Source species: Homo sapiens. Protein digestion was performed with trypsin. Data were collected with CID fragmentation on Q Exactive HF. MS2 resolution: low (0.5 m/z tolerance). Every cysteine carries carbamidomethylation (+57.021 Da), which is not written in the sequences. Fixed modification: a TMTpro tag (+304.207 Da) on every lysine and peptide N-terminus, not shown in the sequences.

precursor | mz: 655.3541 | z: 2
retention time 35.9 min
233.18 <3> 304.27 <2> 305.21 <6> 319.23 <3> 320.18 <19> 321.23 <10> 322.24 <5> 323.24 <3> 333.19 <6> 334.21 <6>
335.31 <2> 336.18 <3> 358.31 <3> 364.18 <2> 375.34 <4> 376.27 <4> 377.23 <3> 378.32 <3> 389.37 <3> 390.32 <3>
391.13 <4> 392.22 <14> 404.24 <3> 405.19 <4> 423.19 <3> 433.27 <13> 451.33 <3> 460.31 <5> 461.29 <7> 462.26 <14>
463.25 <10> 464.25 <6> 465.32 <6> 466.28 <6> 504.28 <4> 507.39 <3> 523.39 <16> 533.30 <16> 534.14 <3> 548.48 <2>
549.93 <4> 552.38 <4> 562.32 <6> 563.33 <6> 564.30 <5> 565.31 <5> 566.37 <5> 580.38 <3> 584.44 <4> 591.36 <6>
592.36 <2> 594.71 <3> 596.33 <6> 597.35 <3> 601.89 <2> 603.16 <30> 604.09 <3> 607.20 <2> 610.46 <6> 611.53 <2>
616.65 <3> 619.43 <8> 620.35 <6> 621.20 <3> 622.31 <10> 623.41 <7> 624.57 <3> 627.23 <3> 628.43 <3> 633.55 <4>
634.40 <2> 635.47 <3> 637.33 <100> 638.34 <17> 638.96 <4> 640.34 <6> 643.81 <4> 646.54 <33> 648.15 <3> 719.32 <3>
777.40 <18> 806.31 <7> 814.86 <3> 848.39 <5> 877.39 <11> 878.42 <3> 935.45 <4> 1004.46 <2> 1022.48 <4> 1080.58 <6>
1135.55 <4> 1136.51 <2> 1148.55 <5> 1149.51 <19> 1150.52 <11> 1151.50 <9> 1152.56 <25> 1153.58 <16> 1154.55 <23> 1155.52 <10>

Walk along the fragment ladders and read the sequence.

The precursor ion (m/z 655.3541, charge 2+) has a neutral mass of 1308.694 Da.

The y ladder begins at 19.018 (water plus a proton) and is read from the C-terminus:
y? 375.34: +356.32 = a stretch of undetermined residues
y? 462.26: +86.92 = S
y? 533.30: +71.04 = A
y? 719.32: +186.02 = a gap that fits W, or A + D, or E + G, or S + V (order open)
y? 806.31: +86.99 = S
y? 877.39: +71.08 = A
From the last y ion up to MH+: 432.31 = Q with the terminal +304.21

b ions, from the N-terminus, starting at a proton (1.007):
b1 433.27: +432.26 = Q with the terminal +304.21
b2 504.28: +71.01 = A
b3 591.36: +87.08 = S
b? 777.40: +186.04 = a gap that fits W, or A + D, or E + G, or S + V (order open)
b? 848.39: +70.99 = A
b? 935.45: +87.06 = S
b? 1022.48: +87.03 = S
b? 1135.55: +113.07 = L/I
What remains between the final b ion and the whole peptide (MH+, less water)? 156.14 = R

Result: QAS[186.04 Da]ASSLR, incomplete where a mass is shown. Read L as L or I.

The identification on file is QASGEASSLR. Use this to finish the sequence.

186.04: GE, 186.064 by calculation
Total: 1308.696 Da calculated, 1308.694 Da from the precursor.

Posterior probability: 99%
Fragment ions: 375.34 (y3), 405.19 (a1), 433.27 (b1), 462.26 (y4), 504.28 (b2), 533.30 (y5), 534.14 (y5 isotope), 563.33 (a3), 591.36 (b3), 592.36 (b3 isotope), 646.54 (precursor-H2O 2+), 719.32 (y7), 777.40 (b5), 806.31 (y8), 848.39 (b6), 877.39 (y9), 878.42 (y9 isotope), 935.45 (b7), 1004.46 (b8-H2O), 1022.48 (b8), 1135.55 (b9), 1136.51 (b9 isotope)